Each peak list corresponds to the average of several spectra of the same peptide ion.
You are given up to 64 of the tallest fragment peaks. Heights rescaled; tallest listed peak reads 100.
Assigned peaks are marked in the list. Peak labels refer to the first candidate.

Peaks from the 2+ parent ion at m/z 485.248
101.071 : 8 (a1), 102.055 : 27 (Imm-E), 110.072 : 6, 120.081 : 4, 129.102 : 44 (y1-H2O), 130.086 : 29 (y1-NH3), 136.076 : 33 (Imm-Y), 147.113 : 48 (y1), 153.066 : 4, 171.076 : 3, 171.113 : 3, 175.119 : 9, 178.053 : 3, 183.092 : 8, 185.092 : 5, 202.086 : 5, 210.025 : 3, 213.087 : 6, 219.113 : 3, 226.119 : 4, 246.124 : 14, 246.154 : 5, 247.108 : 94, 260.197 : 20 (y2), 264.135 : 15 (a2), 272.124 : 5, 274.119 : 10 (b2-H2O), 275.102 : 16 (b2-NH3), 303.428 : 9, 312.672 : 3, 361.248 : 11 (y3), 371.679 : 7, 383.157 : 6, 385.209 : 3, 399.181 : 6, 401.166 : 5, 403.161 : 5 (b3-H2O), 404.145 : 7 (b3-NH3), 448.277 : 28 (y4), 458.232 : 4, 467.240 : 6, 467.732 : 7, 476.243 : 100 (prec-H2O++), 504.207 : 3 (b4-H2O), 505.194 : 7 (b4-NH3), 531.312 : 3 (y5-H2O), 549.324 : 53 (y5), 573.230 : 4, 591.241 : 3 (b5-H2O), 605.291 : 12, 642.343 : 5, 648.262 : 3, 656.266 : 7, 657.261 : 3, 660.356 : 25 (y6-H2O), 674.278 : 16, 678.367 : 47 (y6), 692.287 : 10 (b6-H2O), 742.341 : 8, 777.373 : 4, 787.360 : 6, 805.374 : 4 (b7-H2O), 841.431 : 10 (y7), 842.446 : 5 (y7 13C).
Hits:
  QYETSTLK | 99%
Modifications: none
Monoisotopic mass: 968.4815 Da
Matched intensity: 65%
Bonds covered: 7 of 7
Order not shown by the fragments: none

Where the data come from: The sample was obtained from Escherichia coli. Fragmentation | HCD.